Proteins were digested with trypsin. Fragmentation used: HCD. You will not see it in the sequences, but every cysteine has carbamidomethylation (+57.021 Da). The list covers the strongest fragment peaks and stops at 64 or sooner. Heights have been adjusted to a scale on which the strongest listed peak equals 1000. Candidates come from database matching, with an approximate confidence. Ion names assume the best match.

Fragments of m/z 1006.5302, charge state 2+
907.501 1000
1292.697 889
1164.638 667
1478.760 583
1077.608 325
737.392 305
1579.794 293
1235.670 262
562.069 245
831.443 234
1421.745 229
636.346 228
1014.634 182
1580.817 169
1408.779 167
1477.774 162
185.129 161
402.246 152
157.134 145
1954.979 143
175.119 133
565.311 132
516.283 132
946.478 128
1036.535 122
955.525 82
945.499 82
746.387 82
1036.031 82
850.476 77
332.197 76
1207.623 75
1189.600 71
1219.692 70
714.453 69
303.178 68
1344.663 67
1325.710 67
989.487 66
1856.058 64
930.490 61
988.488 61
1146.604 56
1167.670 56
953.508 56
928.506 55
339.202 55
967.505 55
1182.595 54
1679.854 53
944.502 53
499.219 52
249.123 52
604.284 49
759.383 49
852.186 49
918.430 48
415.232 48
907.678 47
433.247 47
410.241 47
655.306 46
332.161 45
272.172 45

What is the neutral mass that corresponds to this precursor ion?
That works out to 2011.046 Da: (m/z − 1.00728) × 2.

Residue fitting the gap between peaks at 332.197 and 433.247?
Between the peaks lies a gap of 101.050, matching threonine (T), for which the residue mass is 101.048.

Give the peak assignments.
907.501 y8
1292.697 y13
1164.638 y11
1478.760 y15
1077.608 y10
737.392 y6
1579.794 y16
1235.670 y12
1421.745 y14
636.346 y5
185.129 b2
402.246 y3
157.134 a2
175.119 y1
565.311 y4
516.283 b5-H2O
850.476 y7
332.197 b3
303.178 y2
249.123 FT internal
415.232 b4-H2O
433.247 b4

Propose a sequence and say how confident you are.
1) AIFTTGQ(deam)GASAVGLTAYVQR | 0.95

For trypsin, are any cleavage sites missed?
Zero missed sites.

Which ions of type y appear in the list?
y1, y2, y3, y4, y5, y6, y7, y8, y10, y11, y12, y13, y14, y15 and y16.

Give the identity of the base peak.
It is y8 at m/z 907.501: the last 8 residues (GLTAYVQR), charge 1+.

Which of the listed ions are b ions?
b2, b3 and b4.